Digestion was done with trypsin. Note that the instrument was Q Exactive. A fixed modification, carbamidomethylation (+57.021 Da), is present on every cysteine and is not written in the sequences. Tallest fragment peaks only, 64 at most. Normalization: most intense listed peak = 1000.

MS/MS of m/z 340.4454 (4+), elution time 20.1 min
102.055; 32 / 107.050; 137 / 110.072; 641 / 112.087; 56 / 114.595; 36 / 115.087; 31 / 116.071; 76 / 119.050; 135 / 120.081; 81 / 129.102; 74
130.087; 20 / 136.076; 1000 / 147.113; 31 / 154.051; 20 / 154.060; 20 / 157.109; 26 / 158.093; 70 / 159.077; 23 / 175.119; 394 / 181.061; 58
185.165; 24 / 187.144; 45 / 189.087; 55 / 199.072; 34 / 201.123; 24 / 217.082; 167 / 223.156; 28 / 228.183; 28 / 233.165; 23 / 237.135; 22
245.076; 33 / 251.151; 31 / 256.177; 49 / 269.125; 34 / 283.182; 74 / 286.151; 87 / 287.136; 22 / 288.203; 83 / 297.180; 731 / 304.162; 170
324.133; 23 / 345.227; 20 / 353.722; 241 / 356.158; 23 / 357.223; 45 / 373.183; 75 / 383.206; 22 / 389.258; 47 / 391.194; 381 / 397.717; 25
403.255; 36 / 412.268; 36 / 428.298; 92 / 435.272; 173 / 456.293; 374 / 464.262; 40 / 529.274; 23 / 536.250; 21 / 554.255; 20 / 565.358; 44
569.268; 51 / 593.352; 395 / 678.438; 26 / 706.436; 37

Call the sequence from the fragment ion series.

The precursor m/z of 340.4454 at charge 4+ translates to a neutral mass of 1357.752 Da.

From the C-terminus, the y series, with water plus one proton (19.018) as its origin:
y1 175.119: +156.101 = R
y2 304.162: +129.043 = E
y3 391.194: +87.032 = S
y4 554.255: +163.061 = Y
Between the last y ion and the whole peptide (MH+): 804.50 = a gap, not read here

The b-ion series, read from the N-terminus, with a start of 1.007 (one proton):
b2 256.177: +255.170 = tentatively R + V, order unknown
b3 357.223: +101.046 = T
b4 456.293: +99.070 = V
b5 593.352: +137.059 = H
b6 706.436: +113.084 = L/I

Between the cleavages of b 706.436 and y 554.255, by the precursor mass: 99.08 = V

Reading, N- to C-terminus: [255.170]TVHLVYSER (unresolved stretches are given as masses). L is written for L/I.

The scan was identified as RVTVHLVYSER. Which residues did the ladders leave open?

The gap of 255.170 is RV, calculated 255.170.
Whole peptide: calculated 1357.747 Da, measured 1357.752.

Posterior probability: 99%
Annotated peaks: {"E immonium": 102.06, "H immonium": 110.07, "R-NH3 immonium": 112.09, "Y immonium": 136.08, "y1-H2O": 157.11, "y1-NH3": 158.09, "y1": 175.12, "int. SE-CO": 189.09, "int. SE-H2O": 199.07, "int. VT": 201.12, "int. SE": 217.08, "int. HL-CO": 223.16, "a2": 228.18, "int. VH": 237.14, "int. HL": 251.15, "b2": 256.18, "y2-H2O": 286.15, "y2-NH3": 287.14, "b5^2+": 297.18, "y2": 304.16, "b6^2+": 353.72, "b3": 357.22, "y3-H2O": 373.18, "y3": 391.19, "b7^2+": 403.26, "a4": 428.30, "b4": 456.29, "y4-H2O": 536.25, "y4": 554.26, "a5": 565.36, "b5": 593.35, "a6": 678.44, "b6": 706.44}